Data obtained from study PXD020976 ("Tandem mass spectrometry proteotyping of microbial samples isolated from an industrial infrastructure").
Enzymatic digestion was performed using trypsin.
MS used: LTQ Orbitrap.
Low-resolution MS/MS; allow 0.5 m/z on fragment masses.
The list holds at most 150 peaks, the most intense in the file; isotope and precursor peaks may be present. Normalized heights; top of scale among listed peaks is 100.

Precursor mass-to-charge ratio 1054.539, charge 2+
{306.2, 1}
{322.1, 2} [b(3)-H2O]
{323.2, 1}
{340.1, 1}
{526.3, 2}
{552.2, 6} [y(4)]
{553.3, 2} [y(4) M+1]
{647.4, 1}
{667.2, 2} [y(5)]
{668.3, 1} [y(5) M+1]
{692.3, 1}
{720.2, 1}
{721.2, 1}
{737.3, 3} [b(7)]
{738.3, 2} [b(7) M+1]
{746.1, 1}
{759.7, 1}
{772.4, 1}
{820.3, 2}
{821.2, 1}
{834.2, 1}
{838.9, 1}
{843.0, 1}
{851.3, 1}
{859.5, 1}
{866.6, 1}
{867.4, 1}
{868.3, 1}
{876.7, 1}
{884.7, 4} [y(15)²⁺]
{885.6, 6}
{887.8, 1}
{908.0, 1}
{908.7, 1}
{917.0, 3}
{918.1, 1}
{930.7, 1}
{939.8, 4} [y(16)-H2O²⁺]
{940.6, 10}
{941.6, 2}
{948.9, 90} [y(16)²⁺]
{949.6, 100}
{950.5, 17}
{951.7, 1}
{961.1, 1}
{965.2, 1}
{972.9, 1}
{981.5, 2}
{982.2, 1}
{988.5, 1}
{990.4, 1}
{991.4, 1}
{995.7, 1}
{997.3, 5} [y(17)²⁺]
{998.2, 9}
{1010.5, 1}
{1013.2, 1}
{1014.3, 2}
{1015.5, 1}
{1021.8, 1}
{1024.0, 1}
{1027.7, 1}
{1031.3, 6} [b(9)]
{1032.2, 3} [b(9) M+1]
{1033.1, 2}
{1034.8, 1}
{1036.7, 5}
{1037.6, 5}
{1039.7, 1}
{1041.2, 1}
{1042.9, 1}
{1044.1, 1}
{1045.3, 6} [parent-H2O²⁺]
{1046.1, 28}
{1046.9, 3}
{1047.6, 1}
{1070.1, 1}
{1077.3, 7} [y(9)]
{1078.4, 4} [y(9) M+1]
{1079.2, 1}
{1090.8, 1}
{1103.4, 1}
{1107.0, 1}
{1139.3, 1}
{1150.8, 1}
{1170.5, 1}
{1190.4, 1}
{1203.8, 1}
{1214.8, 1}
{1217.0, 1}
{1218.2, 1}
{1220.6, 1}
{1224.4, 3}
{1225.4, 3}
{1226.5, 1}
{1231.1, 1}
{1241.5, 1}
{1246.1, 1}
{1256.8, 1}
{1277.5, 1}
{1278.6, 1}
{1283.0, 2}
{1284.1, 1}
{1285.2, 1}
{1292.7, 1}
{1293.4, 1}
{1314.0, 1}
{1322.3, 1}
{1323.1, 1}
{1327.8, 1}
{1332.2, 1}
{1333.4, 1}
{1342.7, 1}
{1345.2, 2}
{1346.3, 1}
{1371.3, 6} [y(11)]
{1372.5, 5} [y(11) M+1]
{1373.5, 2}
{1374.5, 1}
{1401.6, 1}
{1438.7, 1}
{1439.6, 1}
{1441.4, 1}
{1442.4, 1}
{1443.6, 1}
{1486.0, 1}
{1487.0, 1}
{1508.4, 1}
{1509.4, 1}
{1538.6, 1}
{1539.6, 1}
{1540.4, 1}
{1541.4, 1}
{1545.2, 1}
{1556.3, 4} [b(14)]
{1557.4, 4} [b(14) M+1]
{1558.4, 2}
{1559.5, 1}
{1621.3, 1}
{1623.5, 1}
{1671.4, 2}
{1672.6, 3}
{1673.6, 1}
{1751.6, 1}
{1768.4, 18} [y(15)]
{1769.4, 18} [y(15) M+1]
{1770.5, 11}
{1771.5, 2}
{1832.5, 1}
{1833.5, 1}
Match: NPKPGQDFFPLTVDYLEK, 99%
Modifications: none
Molecular formula: C99H146N22O29
Explained intensity: 39%
Backbone bonds with an ion: 7 of 17
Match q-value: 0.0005
From protein: Polyribonucleotide nucleotidyltransferase (pnp, B2U7R6)
Position in protein: 51-68
Precursor neutral mass: 2107.063 Da
Residues the ladder does not order: P4-D7, P10-V13, Y15-K18